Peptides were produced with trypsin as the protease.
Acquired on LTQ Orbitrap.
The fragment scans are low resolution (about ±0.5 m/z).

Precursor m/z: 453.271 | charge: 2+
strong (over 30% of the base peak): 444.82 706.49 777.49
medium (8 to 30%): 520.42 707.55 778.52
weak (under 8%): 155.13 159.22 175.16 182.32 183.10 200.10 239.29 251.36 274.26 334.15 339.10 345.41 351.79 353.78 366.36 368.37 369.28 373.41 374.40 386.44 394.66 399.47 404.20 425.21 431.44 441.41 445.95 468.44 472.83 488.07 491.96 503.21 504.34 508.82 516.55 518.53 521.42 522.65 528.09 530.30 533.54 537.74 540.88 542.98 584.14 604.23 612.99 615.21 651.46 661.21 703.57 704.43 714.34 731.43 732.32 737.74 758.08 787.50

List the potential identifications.
* KAWFVVR - 99%

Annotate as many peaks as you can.
175.16 -> y1, 274.26 -> y2, 373.41 -> y3, 520.42 -> y4, 706.49 -> y5, 353.78 -> y5++, 777.49 -> y6, 200.10 -> b2, 731.43 -> b6, 182.32 -> b2-H2O, 183.10 -> b2-NH3, 368.37 -> b3-H2O, 159.22 -> imm W, 374.40 -> y3 13C, 521.42 -> y4 13C, 707.55 -> y5 13C, 732.32 -> b6 13C, 778.52 -> y6 13C

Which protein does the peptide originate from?
Os02g0494600 protein (Os02g0494600, A0A0N7KFB6), residues 130 to 136 (other genes whose proteins hold it: 2).

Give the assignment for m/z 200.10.
The ion at m/z 200.10 is b2, corresponding to the first 2 residues (KA), charge 1+.